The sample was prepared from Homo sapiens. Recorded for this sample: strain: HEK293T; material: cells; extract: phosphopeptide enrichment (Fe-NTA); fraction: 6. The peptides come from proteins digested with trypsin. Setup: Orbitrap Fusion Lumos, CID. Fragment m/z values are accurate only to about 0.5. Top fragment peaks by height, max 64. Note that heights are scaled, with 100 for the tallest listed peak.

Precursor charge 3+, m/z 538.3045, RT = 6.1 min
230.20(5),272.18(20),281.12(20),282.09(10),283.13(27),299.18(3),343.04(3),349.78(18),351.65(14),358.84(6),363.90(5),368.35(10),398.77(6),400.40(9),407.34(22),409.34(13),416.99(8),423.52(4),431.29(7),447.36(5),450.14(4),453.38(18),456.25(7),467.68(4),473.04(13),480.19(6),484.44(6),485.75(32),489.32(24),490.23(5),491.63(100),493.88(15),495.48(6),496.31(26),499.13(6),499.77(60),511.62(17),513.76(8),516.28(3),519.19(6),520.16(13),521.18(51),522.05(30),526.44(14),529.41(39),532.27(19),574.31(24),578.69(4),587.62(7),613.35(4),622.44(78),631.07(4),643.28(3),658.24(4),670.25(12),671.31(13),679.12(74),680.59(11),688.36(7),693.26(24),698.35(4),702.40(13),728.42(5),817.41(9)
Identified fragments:
* 622.44 = b5-H3PO4 2+
* 407.34 = y5-H3PO4 2+
* 272.18 = y2
* 349.78 = y4-H3PO4 2+
* 351.65 = b2 2+
* 409.34 = b3 2+
* 671.31 = b5 2+ or b6-H3PO4 2+
* 702.40 = b2
* 817.41 = b3
* 513.76 = y6 2+
* 456.25 = y5 2+
* 398.77 = y4 2+
* 698.35 = y4-H3PO4
Hits:
1. (tmt)-K(tmt)DDK(tmt)S(ph)PR | 95%
Formula: C58[13C]12H121N15[15N]3O22P; Calculated mass: 1611.8954 Da; Mass error: -2.3 ppm; Matched intensity: 22%; Bond coverage: 4 of 6; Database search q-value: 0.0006; Protein match: E3 ubiquitin-protein ligase ZFP91 (ZFP91, Q96JP5); Species: Homo sapiens